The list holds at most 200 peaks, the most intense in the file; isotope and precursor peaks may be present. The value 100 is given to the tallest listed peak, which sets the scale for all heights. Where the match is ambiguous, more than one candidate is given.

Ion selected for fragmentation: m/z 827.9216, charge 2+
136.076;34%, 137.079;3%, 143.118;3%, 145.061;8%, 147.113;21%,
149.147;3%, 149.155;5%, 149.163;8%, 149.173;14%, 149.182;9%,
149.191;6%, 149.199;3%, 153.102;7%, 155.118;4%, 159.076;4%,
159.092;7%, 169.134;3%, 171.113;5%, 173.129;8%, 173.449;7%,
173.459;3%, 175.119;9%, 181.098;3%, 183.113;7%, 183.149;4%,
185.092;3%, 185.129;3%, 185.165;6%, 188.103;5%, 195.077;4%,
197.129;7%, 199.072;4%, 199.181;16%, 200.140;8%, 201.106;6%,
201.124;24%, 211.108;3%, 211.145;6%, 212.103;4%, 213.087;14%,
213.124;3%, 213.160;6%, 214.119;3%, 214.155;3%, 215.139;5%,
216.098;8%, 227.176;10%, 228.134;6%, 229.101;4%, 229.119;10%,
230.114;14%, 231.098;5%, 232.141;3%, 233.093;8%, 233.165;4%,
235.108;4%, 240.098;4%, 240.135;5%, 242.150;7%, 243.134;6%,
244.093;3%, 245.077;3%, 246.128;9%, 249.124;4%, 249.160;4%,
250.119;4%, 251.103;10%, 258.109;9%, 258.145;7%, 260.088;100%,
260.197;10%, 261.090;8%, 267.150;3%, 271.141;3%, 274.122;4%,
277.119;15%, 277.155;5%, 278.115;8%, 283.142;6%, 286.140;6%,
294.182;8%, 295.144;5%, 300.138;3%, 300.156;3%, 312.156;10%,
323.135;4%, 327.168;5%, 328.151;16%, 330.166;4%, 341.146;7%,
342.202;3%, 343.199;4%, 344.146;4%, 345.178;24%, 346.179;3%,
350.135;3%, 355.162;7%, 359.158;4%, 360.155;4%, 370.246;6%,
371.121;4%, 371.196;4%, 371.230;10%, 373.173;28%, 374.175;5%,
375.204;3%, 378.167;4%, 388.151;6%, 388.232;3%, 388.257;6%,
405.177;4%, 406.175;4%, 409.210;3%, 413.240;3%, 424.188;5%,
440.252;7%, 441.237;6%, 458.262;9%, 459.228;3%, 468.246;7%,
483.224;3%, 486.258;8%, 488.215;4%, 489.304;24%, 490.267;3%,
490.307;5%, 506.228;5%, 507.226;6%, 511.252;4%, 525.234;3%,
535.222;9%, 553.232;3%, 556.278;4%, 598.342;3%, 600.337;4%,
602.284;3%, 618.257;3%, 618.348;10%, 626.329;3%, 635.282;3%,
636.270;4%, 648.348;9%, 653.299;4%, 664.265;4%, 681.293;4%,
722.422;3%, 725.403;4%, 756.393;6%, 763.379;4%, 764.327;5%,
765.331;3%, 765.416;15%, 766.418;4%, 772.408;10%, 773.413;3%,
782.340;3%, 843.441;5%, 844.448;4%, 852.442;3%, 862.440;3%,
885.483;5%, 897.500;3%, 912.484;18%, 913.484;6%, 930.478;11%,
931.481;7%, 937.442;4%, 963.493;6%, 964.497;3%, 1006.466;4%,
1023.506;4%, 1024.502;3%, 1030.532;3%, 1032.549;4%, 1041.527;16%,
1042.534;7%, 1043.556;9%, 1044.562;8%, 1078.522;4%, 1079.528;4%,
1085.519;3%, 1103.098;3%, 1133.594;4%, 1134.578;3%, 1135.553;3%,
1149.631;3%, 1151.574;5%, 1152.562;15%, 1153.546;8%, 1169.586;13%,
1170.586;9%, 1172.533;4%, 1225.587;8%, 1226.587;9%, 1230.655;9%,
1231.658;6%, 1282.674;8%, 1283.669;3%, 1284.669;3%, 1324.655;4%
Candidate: SGDLLQEFFETQIK
Confidence: very strong, 99%
Mods: none; Calculated monoisotopic mass: 1653.8250 Da; Mass error: +2.2 ppm; From protein: Metallo-beta-lactamase domain protein (HMPREF0397_1186, D5RDA1); Location: 356-369; Protein's organism: Fusobacterium nucleatum; Measured neutral mass: 1653.829 Da; Order not fixed by the main ion series: S1-G2
Matched peaks: y1 = 147.113; y2 = 260.197; y3 = 388.257; y4 = 489.304; y5 = 618.348; y6 = 765.416; y7 = 912.484; y8 = 1041.527; y9 = 1169.586; y10 = 1282.674; b2 = 145.061; b3 = 260.088; b4 = 373.173; b5 = 486.258; y3-18 = 370.246; y3-17 = 371.230; y5-18 = 600.337; y9-18 = 1151.574; y9-17 = 1152.562; b4-18 = 355.162; b5-18 = 468.246; a4 = 345.178; a5 = 458.262; internal GDL = 286.140; internal ETQ-18 = 341.146; internal DLL = 342.202; internal TQI = 343.199; internal ETQ = 359.158; internal FET-18 = 360.155; internal LQE = 371.196; internal FET = 378.167; internal QEF = 405.177; internal EFF-18 = 406.175; internal EFF = 424.188; internal FETQ = 506.228; internal FFET = 525.234; internal EFFE = 553.232; b3+i = 261.090; a4+i = 346.179; b4+i = 374.175; y4+i = 490.307; y6+i = 766.418; y7+i = 913.484; y8+i = 1042.534; y9+i = 1170.586; y10+i = 1283.669; y10+2i = 1284.669

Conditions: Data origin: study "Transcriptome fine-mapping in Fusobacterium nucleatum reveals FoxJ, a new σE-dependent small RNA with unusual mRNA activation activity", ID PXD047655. Source organism: Fusobacterium nucleatum subsp. nucleatum ATCC 23726. The study maps transcript 5' and 3' ends in Fusobacterium nucleatum and characterises FoxJ, a sigma E-dependent small RNA. Proteomics compared cells overexpressing FoxJ from a plasmid with empty-plasmid controls, by analysis of an excised SDS gel band and by label-free total proteome analysis. The sample: strain: ATCC 23726; material: cells; genome: NZ_CP028109.1. Digestion was done with trypsin. Instrument: Orbitrap Fusion, HCD.